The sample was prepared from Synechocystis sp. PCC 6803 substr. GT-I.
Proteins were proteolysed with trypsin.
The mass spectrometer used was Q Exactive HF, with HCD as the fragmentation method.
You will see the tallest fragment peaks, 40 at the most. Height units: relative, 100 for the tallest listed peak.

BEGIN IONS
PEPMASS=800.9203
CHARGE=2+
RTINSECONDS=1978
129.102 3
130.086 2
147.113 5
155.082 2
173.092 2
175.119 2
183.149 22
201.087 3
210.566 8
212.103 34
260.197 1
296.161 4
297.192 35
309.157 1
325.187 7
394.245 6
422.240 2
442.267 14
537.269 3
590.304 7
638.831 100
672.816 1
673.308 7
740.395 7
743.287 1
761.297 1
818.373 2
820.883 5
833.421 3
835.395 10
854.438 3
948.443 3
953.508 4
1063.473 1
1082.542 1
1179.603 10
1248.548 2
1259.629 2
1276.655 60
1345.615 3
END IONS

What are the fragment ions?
{"y(1)+ +K": 147.113, "y(4)+ +PPT": 442.267, "y(7)+ +PSN": 740.395, "y(8)+ +N": 854.438, "y(9)+ +V": 953.508, "y(10)+ +E": 1082.542, "y(11)+ +P": 1179.603, "y(11)++": 590.304, "y(12)+ +P": 1276.655, "y(12)++": 638.831, "b(3)+ +GGP": 212.103, "b(4)+ +I": 325.187, "b(5)+ +P": 422.240, "y(1)-H2O+": 129.102, "y(1)-NH3+": 130.086, "y(12)-NH3+": 1259.629, "a(4)+": 297.192, "a(5)+": 394.245, "internal-GP": 155.082, "internal-PPT": 296.161, "internal-NPP": 309.157, "internal-PPEVN": 537.269}

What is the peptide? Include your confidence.
1) GGPIPPEVNPSNPPTK | almost certain, 99%

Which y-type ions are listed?
y1, y4, y7, y8, y9, y10, y11 and y12.

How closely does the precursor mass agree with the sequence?
The theoretical m/z is 800.9201, which gives an error of +0.2 ppm.

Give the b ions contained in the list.
b3, b4 and b5.

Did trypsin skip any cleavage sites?
None were missed.